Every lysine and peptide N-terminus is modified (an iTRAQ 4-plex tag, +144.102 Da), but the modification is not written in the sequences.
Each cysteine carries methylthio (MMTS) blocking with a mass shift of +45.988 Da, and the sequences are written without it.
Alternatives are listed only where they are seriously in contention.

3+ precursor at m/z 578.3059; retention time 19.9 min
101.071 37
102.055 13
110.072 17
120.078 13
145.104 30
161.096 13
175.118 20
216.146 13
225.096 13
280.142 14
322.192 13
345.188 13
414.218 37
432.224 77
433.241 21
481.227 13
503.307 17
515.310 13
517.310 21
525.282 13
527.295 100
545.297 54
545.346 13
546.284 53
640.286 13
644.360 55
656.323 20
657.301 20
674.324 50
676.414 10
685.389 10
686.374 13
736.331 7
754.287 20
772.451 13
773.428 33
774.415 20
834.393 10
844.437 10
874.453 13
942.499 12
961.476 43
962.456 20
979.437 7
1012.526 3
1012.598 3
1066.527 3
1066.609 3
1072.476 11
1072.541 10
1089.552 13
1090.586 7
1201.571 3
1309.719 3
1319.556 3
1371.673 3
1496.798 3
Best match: AESIVQSTVQSHFR
Reliability: 99%
Not ruled out: none in contention
PTMs: only the fixed ones
Monoisotopic mass: 1731.9026 Da
Share of listed intensity explained: 60%
Source protein: Peroxidase (COLO4_33851, A0A1R3GQM1)
Location: 44-57
Neutral mass: 1731.896 Da
Ions assigned: 101.071: immonium Q, 102.055: immonium E, 110.072: immonium H, 120.078: immonium F, 175.118: y1, 216.146: b1, 225.096: SH internal, 322.192: y2, 345.188: b2, 414.218: b3-H2O, 432.224: b3, 517.310: a4, 527.295: b4-H2O, 545.297: b4, 546.284: y4, 656.323: y5-H2O, 657.301: y5-NH3, 674.324: y5, 874.453: y7, 942.499: b8-H2O, 961.476: y8, 1089.552: y9

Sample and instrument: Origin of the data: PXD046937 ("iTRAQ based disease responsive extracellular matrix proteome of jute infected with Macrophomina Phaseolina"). The sample comes from Corchorus olitorius. Recorded for this sample: run type: fraction series; material: seedling extracellular matrix; extract: CaCl2-extracted cell wall proteins; itraq mix: uninfected control (114), Macrophomina phaseolina infected 24 h (115), 48 h (116), 96 h (117); fraction: SCX fraction 1. The protease used was trypsin. The data come from TripleTOF 6600.